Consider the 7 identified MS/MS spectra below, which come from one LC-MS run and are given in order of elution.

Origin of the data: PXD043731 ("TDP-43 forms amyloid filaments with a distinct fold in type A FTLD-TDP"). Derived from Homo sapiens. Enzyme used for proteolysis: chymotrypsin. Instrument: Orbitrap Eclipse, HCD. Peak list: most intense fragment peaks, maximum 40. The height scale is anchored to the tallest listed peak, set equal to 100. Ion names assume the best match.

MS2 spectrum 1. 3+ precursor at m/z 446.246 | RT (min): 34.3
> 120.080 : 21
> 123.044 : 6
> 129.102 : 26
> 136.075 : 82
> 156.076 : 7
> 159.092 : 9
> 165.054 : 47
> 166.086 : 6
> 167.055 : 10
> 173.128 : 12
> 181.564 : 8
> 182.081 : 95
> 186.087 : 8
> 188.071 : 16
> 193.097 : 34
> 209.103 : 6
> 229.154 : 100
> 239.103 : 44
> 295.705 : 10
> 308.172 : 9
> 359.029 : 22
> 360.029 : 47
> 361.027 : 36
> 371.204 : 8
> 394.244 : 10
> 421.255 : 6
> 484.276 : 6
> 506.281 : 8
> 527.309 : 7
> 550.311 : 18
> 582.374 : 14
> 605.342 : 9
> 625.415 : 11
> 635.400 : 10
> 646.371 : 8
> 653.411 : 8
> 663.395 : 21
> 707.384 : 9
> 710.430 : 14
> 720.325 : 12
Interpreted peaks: 182.081 (y1 +Y), 239.103 (y2 +G), 371.204 (b3 +VRD), 120.080 (b2-17(2+)), 484.276 (b9-18(2+)), 136.075 (immonium Y)
Ranking:
- VRDKITGQSLGY	0.90

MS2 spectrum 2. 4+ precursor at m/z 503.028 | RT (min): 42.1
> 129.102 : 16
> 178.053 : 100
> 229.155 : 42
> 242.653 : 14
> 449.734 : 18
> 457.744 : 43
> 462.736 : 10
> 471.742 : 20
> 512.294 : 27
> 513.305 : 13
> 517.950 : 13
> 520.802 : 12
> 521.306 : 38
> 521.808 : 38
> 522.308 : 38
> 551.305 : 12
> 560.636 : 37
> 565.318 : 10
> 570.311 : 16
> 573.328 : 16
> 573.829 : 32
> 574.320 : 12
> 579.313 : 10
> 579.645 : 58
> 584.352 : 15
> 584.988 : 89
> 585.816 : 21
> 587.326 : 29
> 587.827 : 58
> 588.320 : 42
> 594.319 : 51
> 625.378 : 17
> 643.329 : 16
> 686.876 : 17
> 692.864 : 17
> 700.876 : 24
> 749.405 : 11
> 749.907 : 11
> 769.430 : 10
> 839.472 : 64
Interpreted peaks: 229.155 (y2 +PL), 585.816 (y10(2+)), 643.329 (y11(2+) +D), 692.864 (y12(2+) +V), 749.405 (y13(2+) +L), 512.294 (b5), 625.378 (b6 +L), 839.472 (b8 +VD), 517.950 (b14(3+)), 560.636 (b15(3+) +Q), 594.319 (b16(3+) +T), 749.907 (y13(2+) M+1)
Ranking:
- LRNGALVDARAREEQTPL	0.90
Species: Homo sapiens

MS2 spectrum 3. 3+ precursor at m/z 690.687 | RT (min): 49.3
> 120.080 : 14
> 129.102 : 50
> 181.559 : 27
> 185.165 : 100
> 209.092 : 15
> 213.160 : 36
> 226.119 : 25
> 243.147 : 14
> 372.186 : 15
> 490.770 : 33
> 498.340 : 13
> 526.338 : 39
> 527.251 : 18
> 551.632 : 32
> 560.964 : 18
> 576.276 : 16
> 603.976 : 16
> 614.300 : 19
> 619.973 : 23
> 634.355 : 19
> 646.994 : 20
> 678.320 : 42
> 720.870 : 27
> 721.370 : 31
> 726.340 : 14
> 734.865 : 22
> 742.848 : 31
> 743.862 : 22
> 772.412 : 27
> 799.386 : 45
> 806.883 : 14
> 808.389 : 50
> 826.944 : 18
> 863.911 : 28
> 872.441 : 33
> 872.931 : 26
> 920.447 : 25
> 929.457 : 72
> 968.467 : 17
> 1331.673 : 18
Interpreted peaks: 527.251 (y4), 743.862 (y12(2+)), 808.389 (y13(2+) +E), 872.441 (y14(2+) +K), 929.457 (y15(2+) +N), 619.973 (y15(3+)), 213.160 (b2 +VI), 772.412 (b13(2+)), 372.186 (y3-18), 678.320 (y11-18(2+)), 734.865 (y12-18(2+)), 799.386 (y13-18(2+)), 863.911 (y14-17(2+)), 920.447 (y15-18(2+)), 185.165 (a2), 243.147 (internal-NK)
Ranking:
- VINKEIC[+57.0215]VRTVC[+57.0215]AHEEL	0.90
Species: Homo sapiens

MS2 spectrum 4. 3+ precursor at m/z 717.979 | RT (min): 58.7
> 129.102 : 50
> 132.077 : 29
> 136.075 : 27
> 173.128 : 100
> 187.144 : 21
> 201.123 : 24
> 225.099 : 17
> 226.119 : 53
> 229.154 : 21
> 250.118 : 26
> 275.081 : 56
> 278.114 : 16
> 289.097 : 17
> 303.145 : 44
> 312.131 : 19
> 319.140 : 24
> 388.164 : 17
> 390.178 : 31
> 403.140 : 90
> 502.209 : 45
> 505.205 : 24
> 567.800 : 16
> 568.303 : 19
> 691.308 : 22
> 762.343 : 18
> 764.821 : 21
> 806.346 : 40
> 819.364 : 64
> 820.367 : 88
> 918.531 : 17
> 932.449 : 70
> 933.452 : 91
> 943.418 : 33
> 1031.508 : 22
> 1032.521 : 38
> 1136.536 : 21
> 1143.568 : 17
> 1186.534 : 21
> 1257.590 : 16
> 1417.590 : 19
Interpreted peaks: 319.140 (y2 +HY), 806.346 (y7), 943.418 (y8 +H), 1186.534 (y11 +SGV), 1417.590 (y13 +C[+57.0215]A), 201.123 (b2 +TV), 764.821 (y14-17(2+)), 173.128 (a2), 136.075 (immonium Y)
Ranking:
- TVNYEQC[+57.0215]ASGVHGPEGFHY	0.90
Species: Homo sapiens
Likely also present: NC[+57.0215]QVIGASVDSHF [z=2] - 275.081 (b2), 303.145 (y2), 390.178 (y3), 403.140 (b3), 502.209 (b4), 505.205 (y4), 691.308 (y6), 762.343 (y7), 819.364 (y8), 932.449 (y9)

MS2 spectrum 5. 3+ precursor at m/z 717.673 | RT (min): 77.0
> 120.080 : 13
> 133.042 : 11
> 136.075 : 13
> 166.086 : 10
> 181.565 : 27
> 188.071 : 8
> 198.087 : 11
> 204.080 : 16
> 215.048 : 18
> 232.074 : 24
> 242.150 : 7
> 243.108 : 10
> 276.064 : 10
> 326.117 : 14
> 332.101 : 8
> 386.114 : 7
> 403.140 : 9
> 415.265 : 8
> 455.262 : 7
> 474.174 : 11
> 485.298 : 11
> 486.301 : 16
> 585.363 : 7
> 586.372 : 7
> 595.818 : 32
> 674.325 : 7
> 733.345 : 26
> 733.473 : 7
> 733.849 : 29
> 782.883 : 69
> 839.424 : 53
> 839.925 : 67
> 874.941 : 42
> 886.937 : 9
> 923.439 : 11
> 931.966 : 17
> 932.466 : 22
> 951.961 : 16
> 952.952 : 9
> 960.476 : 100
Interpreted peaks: 166.086 (y1 +F), 595.818 (y10(2+)), 733.345 (y12(2+) +C[+57.0215]D), 782.883 (y13(2+) +V), 839.424 (y14(2+) +L), 874.941 (y15(2+) +A), 931.966 (y16(2+) +N), 960.476 (y17(2+) +G), 232.074 (b2 +AC[+57.0215]), 403.140 (b4 +GN), 474.174 (b5 +A), 923.439 (y16-17(2+)), 951.961 (y17-17(2+)), 386.114 (b4-17), 204.080 (a2), 243.108 (internal-GNA), 276.064 (internal-C[+57.0215]D), 332.101 (internal-C[+57.0215]GN), 120.080 (immonium F), 133.042 (immonium C(cam)), 733.849 (y12(2+) M+1), 839.925 (y14(2+) M+1), 932.466 (y16(2+) M+1)
Ranking:
- AC[+57.0215]GNALVC[+57.0215]DNVEDARRIAF	0.90
Species: Homo sapiens

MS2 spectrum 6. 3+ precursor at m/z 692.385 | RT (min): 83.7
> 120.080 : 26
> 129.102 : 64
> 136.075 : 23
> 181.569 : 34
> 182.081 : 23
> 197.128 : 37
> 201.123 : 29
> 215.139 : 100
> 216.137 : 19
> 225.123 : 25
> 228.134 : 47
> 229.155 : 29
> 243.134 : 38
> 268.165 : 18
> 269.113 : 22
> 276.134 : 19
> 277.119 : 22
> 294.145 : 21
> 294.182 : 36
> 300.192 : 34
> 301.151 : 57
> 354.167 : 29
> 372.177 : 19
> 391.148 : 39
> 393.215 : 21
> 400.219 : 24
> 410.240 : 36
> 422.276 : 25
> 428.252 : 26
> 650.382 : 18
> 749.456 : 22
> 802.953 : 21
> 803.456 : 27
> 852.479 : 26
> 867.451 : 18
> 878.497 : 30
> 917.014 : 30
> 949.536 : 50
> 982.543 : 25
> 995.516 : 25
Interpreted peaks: 294.182 (y2 +KF), 422.276 (y3 +K), 650.382 (y5 +EV), 749.456 (y6 +V), 878.497 (y7 +E), 949.536 (y8 +A), 802.953 (y14(2+)), 852.479 (y15(2+) +V), 917.014 (y16(2+) +E), 243.134 (b2 +EL), 372.177 (b3 +E), 225.123 (b2-18), 354.167 (b3-18), 867.451 (b8-18), 995.516 (b9-18), 215.139 (a2), 120.080 (immonium F), 803.456 (y14(2+) M+1)
Ranking:
- ELEVSKAQQLAEVEVKKF	0.99
Species: Homo sapiens

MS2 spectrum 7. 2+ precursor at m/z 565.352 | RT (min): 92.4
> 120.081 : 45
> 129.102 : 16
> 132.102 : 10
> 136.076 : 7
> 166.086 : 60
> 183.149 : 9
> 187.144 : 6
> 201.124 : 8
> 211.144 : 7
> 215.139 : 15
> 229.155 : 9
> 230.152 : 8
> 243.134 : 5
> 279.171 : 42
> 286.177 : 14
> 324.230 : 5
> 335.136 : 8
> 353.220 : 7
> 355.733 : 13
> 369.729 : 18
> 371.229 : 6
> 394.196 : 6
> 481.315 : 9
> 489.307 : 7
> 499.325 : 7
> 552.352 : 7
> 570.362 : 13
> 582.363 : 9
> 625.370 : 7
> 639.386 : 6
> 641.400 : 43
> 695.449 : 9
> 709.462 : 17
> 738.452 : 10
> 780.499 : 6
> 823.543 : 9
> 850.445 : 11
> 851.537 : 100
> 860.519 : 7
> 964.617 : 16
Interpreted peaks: 166.086 (y1 +F), 279.171 (y2 +L), 489.307 (y4 +PI), 860.519 (y8), 371.229 (b4), 499.325 (b5 +K), 570.362 (b6 +A), 641.400 (b7 +A), 738.452 (b8 +P), 369.729 (b8(2+)), 851.537 (b9 +I), 964.617 (b10 +L), 353.220 (b4-18), 481.315 (b5-18), 552.352 (b6-18), 129.102 (a2), 823.543 (a9), 183.149 (internal-PI-28), 187.144 (internal-IT-28), 211.144 (internal-PI), 215.139 (internal-IT), 230.152 (internal-TK), 324.230 (internal-PIL), 120.081 (immonium F)
Ranking:
- VGITKAAPILF	0.99
Species: Homo sapiens